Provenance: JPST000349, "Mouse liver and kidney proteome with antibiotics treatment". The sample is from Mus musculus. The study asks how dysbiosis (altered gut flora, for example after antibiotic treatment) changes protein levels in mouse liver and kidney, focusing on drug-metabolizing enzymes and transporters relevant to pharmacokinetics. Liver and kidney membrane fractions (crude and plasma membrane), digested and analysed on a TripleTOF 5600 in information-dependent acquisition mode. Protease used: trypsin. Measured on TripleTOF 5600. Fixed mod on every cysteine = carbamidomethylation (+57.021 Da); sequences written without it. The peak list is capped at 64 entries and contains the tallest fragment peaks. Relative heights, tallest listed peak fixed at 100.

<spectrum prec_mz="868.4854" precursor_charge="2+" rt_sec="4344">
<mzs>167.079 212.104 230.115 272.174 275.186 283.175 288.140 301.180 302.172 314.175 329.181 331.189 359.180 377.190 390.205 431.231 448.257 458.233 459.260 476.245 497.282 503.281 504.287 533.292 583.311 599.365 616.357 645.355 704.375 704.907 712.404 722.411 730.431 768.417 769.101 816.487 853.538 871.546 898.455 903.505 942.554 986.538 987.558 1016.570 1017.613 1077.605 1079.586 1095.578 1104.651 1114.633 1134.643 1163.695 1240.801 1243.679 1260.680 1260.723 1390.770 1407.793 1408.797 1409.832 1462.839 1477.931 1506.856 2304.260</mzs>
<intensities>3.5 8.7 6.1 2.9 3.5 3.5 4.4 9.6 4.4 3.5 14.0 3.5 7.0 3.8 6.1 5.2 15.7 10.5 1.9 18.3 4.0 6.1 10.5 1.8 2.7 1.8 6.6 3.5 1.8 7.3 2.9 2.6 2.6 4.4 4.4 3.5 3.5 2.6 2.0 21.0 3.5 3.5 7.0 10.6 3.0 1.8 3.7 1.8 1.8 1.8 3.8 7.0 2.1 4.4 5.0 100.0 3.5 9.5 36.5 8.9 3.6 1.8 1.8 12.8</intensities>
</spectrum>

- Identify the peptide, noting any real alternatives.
  GTAVFPFLSSILLDQK (0.99)

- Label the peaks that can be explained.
  212.10: b3-H2O, 230.12: b3, 329.18: b4, 390.21: y3, 448.26: a5, 458.23: b5-H2O, 476.25: b5, 503.28: y4, 616.36: y5, 816.49: y7, 903.51: y8, 1243.68: y11-NH3, 1260.72: y11, 1390.77: y12-NH3, 1407.79: y12, 1506.86: y13